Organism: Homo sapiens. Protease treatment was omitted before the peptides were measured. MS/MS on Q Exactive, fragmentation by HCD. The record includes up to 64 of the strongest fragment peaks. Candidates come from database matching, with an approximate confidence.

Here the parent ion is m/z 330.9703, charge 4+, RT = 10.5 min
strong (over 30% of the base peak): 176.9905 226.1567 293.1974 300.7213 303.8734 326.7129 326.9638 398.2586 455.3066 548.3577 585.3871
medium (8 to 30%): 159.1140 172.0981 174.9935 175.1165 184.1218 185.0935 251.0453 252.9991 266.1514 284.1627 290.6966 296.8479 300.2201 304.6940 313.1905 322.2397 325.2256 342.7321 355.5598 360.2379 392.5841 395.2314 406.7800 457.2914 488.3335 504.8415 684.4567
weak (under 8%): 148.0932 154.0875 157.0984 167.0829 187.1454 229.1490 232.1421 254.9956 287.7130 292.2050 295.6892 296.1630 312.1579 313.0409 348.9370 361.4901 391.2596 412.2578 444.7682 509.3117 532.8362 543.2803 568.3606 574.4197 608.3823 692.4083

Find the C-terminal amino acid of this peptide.
Lysine [K].

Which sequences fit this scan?
  KPSVPKVPKGRK [firm]

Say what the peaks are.
  360.2379 y(3)
  488.3335 y(4)
  585.3871 y(5)
  293.1974 y(5)^2
  684.4567 y(6)
  342.7321 y(6)^2
  406.7800 y(7)^2
  455.3066 y(8)^2
  303.8734 y(8)^3
  504.8415 y(9)^2
  548.3577 y(10)^2
  398.2586 y(11)^3
  226.1567 b(2)
  313.1905 b(3)
  157.0984 b(3)^2
  412.2578 b(4)
  509.3117 b(5)
  568.3606 y(5)-NH3
  296.1630 b(3)-NH3
  148.0932 b(3)-H2O^2
  395.2314 b(4)-NH3
  326.7129 precursor-NH3^4
  167.0829 internal PS-H2O
  185.0935 internal PS
  266.1514 internal PSV-H2O
  284.1627 internal PSV
  325.2256 internal VPK
  608.3823 internal PSVPKV
  326.9638 precursor-NH3^4 iso1

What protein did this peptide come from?
Histone H1.10 (H1-10, Q92522), residues 202 to 213.

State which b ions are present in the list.
b2, b3, b4 and b5.